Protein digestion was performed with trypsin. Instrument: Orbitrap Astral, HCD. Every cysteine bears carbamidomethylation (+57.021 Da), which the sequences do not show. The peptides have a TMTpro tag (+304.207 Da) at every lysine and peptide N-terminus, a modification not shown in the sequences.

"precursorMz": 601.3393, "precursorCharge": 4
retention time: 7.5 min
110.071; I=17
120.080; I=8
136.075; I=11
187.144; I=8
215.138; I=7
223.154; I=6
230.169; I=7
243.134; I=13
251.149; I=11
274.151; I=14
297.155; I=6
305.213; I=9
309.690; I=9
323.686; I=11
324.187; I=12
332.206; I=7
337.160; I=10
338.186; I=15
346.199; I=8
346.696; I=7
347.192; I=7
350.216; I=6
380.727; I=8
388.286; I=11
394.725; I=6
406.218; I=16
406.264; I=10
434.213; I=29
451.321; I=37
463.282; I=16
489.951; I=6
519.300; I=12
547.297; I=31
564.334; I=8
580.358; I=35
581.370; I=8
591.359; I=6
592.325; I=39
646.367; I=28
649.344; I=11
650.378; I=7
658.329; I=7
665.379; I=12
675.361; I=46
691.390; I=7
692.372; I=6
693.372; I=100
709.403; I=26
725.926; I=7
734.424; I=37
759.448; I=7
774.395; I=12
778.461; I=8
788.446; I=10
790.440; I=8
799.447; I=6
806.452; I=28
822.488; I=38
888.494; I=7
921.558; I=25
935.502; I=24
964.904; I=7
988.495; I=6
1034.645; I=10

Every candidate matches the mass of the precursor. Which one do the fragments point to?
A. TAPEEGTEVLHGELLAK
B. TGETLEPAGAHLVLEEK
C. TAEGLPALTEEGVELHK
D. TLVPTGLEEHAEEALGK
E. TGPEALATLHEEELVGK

Best fit: B
Count the b and y ions that match: 2 for A, 15 for B, 2 for C, 3 for D and 3 for E.

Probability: 99%
Identified fragments: immonium H 110.071, int(TL-CO) 187.144, int(TL) 215.138, int(HL-CO) 223.154, int(LE) 243.134, int(HL) 251.149, int(PAGA) 297.155, whole tag 305.213, int(AGAH) 337.160, y3-H2O++ 346.199, y3-NH3++ 346.696, int(HLV) 350.216, b1+ 406.264, int(PAGAH) 434.213, y1+ 451.321, b2+ 463.282, y11+++ 489.951, int(PAGAHL) 547.297, a3+ 564.334, y2+ 580.358, b3+ 592.325, y9++ 650.378, a4+ 665.379, b4-H2O+ 675.361, y3-H2O+ 691.390, y3-NH3+ 692.372, b4+ 693.372, y3+ 709.403, y11-NH3++ 725.926, y11++ 734.424, a5+ 778.461, b5-H2O+ 788.446, y12-NH3++ 790.440, b5+ 806.452, y4+ 822.488, y5+ 921.558, b6+ 935.502, y6+ 1034.645